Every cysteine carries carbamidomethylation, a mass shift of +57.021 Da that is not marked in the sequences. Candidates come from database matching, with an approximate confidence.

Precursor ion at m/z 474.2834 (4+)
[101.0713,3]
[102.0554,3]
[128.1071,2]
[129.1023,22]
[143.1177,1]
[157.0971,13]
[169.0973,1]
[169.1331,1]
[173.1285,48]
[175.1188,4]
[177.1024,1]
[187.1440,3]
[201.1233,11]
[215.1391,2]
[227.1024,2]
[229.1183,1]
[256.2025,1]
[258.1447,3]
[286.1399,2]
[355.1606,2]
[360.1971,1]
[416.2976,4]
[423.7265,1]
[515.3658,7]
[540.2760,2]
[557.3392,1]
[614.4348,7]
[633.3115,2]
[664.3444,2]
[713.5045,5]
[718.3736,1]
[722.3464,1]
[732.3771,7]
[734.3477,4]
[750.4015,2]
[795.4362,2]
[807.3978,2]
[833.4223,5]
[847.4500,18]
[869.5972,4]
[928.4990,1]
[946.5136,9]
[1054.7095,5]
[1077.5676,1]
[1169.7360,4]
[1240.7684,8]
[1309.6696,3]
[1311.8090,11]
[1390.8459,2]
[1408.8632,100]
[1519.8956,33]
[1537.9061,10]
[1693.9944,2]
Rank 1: TVGVEPAADGKGVVVVIKR
Est. probability: 0.99
Could also be: none in contention
Modified residues: none
Calculated mass: 1893.1047 Da
Precursor mass error: -0.1 ppm
Intensity explained: 80%
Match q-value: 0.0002
From protein: Large ribosomal subunit protein eL28 (RPL28, P46779)
Location: 48-66
Protein's organism: Homo sapiens
Peaks accounted for:
mz,ion
102.0554,E immonium
129.1023,VG-CO internal
157.0971,VG internal
169.0973,PA internal
173.1285,a2
175.1188,y1
201.1233,b2
227.1024,EP internal
229.1183,VE internal
258.1447,b3
286.1399,GVE internal
355.1606,PAAD internal
416.2976,y3
515.3658,y4
540.2760,PAADGK internal
614.4348,y5
713.5045,y6
869.5972,y8
1054.7095,y10
1169.7360,y11
1240.7684,y12
1311.8090,y13
1390.8459,y14-H2O
1408.8632,y14
1519.8956,y15-H2O
1537.9061,y15
1693.9944,y17

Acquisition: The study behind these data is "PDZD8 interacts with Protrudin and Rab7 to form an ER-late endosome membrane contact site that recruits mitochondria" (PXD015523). The sample was sourced from Homo sapiens. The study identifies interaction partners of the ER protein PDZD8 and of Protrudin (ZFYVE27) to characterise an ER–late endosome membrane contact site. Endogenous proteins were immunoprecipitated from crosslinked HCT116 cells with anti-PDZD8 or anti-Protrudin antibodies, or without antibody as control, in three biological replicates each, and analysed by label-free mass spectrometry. Cleavage enzyme: trypsin. Note that the instrument was Q Exactive Plus. The software merged each recognised isotope cluster into one peak at charge 1.